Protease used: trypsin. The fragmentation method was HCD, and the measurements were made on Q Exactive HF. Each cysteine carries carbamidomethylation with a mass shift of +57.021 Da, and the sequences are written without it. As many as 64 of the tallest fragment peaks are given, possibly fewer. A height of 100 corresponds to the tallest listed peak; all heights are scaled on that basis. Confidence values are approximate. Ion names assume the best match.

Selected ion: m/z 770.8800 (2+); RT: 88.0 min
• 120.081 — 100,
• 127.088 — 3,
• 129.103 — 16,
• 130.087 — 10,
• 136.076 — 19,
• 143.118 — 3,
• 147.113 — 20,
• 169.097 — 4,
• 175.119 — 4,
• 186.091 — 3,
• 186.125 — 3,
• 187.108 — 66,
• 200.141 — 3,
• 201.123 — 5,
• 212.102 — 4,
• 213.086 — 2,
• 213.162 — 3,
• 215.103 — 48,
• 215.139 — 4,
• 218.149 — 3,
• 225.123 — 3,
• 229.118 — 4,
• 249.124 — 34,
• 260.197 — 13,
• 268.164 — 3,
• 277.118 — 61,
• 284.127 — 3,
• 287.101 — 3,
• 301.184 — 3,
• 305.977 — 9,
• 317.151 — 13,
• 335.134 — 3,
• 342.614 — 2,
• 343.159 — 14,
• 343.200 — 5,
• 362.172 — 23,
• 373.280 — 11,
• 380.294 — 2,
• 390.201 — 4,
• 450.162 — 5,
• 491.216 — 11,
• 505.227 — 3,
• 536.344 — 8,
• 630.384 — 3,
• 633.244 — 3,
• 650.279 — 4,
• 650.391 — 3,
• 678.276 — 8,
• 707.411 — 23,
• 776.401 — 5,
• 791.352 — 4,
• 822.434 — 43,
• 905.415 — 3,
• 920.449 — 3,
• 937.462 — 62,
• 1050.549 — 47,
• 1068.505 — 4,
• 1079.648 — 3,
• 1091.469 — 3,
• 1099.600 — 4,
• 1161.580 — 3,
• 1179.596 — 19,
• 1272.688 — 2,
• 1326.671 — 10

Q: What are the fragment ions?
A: 147.113 y1 +K, 260.197 y2 +L, 373.280 y3 +L, 536.344 y4 +Y, 650.391 y5 +N, 707.411 y6 +G, 822.434 y7 +N(deam), 937.462 y8 +D, 1050.549 y9 +L, 1179.596 y10 +E, 1326.671 y11 +F, 215.103 b2 +DV, 362.172 b3 +F, 491.216 b4 +E, 129.103 y1-H2O, 130.087 y1-NH3, 920.449 y8-NH3, 1161.580 y10-H2O, 187.108 a2, 201.123 internal LD-CO, 229.118 internal LD, 249.124 internal FE-CO, 277.118 internal FE, 287.101 internal N(deam)GN, 335.134 internal GNY, 390.201 internal FEL, 450.162 internal N(deam)GNY, 505.227 internal FELD, 120.081 imm. F, 136.076 imm. Y

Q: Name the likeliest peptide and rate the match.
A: DVFELDN(deam)GNYLLK
Confidence in the match: very strong, 99%
Other contenders: none found